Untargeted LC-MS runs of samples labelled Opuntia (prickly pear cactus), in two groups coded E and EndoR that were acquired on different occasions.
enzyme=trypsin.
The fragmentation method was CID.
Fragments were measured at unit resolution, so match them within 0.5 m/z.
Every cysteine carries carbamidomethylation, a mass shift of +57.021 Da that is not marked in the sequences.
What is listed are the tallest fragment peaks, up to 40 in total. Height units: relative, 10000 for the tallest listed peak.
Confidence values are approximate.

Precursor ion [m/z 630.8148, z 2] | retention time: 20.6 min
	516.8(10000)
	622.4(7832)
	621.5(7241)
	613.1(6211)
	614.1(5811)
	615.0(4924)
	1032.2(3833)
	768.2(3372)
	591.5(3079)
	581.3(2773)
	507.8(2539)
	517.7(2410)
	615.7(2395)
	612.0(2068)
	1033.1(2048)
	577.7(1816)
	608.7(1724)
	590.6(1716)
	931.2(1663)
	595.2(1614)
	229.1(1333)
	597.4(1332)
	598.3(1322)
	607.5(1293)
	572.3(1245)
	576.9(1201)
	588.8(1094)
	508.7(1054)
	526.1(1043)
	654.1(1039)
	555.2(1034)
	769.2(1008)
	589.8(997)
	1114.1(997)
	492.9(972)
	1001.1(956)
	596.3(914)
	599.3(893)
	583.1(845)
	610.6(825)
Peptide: VETYNQEHLK, 0.99
Modified residues: none | Formula: C55H85N15O19 | Precursor error: +0.3 ppm | Backbone bonds with an ion: 7 of 9 | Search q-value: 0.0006 | Neutral mass: 1259.615 Da
Matched peaks:
- 526.1: y4
- 654.1: y5
- 768.2: y6
- 931.2: y7
- 1032.2: y8
- 516.8: y8^2+
- 581.3: y9^2+
- 229.1: b2
- 492.9: b4
- 1001.1: b8
- 621.5: precursor-H2O^2+
- 769.2: y6 M+1
- 1033.1: y8 M+1